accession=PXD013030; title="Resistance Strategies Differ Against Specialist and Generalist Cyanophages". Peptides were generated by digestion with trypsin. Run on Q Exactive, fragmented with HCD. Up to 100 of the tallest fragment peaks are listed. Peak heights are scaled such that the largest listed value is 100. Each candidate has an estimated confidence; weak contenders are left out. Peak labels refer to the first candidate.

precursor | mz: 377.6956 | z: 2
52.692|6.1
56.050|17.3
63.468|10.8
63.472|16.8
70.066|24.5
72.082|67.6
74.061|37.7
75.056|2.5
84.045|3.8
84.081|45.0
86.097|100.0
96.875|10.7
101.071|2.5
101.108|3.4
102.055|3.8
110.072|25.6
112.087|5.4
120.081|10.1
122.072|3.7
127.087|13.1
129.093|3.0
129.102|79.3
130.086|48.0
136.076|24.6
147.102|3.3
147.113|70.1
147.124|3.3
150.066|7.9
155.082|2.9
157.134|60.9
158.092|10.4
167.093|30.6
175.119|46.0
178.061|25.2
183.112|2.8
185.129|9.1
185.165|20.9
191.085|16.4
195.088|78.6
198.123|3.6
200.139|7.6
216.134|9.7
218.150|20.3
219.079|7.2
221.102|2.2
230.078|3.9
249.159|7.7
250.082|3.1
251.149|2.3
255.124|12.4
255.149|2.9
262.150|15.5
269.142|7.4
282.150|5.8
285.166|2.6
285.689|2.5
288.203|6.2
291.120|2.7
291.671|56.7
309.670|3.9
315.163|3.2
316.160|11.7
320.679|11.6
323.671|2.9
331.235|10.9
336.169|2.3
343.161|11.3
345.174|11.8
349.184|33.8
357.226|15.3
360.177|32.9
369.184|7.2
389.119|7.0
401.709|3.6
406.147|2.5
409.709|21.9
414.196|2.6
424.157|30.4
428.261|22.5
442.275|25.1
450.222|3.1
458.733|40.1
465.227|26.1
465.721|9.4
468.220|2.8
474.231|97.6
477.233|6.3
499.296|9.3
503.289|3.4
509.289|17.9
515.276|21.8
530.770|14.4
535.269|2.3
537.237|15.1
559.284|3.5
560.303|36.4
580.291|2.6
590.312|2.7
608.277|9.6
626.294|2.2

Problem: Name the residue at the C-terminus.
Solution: Lysine, i.e. K.

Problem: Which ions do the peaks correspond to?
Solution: 147.113 -> y1 +K | 218.150 -> y2 +A | 331.235 -> y3 +L | 560.303 -> y5 +ND | 349.184 -> y6²⁺ +H | 195.088 -> b2 +GH | 424.157 -> b4 +ND | 537.237 -> b5 +L | 608.277 -> b6 +A | 129.102 -> y1-H2O | 130.086 -> y1-NH3 | 200.139 -> y2-H2O | 291.120 -> b3-H2O | 406.147 -> b4-H2O | 167.093 -> a2 | 369.184 -> prec-NH3²⁺ | 343.161 -> int. NDL | 414.196 -> int. NDLA | 84.081 -> immonium K-NH3 | 86.097 -> immonium L/I | 101.108 -> immonium K | 110.072 -> immonium H

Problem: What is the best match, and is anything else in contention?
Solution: GHNDLAK [highly likely]

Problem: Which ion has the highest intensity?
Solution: m/z 86.097, ion immonium L/I, the immonium ion of leucine or isoleucine.

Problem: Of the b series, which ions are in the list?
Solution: b2, b4, b5 and b6.

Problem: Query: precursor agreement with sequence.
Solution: Taking 377.6958 as the calculated m/z, the error equals -0.4 ppm.